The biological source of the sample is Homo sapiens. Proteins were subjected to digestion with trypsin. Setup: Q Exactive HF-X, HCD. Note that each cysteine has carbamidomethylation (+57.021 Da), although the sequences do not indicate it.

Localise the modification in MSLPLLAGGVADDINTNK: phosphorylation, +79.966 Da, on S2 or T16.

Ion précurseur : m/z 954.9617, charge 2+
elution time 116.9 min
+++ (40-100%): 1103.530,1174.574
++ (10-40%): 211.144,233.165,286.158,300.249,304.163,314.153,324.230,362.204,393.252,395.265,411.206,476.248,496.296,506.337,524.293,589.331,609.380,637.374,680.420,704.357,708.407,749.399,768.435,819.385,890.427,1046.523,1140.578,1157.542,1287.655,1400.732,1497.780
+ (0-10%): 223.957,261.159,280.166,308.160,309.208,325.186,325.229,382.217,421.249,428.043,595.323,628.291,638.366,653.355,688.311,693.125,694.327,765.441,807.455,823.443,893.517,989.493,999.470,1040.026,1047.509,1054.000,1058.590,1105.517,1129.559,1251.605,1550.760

Result: site S2, MS[Phospho]LPLLAGGVADDINTNK. S2, not T16, is consistent with y11 at 1103.530, y12 at 1174.574 and y13 at 1287.655.

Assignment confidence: confident
Labelled peaks: internal LP (211.14) | y2 (261.16) | b3-98 (314.15) | internal LPL (324.23) | y3 (362.20) | internal PLLA (395.27) | b4-98 (411.21) | y4 (476.25) | b5-98 (524.29) | y5 (589.33) | b6-98 (637.37) | y6 (704.36) | b7-98 (708.41) | y15(2+) (749.40) | b8-98 (765.44) | y7 (819.39) | y8 (890.43) | y9 (989.49) | y10 (1046.52) | y11 (1103.53) | y12-17 (1157.54) | y12 (1174.57) | y13 (1287.66) | y14 (1400.73) | y15 (1497.78)